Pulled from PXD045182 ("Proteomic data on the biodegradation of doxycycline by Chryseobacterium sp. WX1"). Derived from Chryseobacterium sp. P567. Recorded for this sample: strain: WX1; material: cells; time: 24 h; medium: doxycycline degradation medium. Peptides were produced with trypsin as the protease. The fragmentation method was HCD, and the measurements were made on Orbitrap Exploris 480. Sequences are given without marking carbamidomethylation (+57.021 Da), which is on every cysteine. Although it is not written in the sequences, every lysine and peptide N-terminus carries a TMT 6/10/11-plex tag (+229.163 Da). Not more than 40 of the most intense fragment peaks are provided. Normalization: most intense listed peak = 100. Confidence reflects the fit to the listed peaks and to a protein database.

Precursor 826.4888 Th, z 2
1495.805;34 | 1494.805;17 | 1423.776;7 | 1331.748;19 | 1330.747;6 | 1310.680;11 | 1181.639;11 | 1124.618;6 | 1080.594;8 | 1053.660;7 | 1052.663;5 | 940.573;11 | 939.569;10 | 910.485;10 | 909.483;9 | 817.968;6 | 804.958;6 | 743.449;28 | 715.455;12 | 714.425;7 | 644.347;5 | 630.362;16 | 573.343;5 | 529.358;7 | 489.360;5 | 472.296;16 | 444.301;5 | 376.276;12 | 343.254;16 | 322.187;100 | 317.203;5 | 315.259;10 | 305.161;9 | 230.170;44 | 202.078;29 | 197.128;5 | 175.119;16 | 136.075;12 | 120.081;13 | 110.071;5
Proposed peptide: SLVTQFLEEK (probable)
Modified residues: only the fixed ones | Formula: C70[13C]8H128N14[15N]2O22 | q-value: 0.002 | Order not fixed by the main ion series: L2-V3, T4-E9
Peak labels: [(120.081, "immonium F"), (230.170, "cleaved tag"), (317.203, "b1+"), (376.276, "y1+"), (529.358, "b3+"), (817.968, "parent-NH3++")]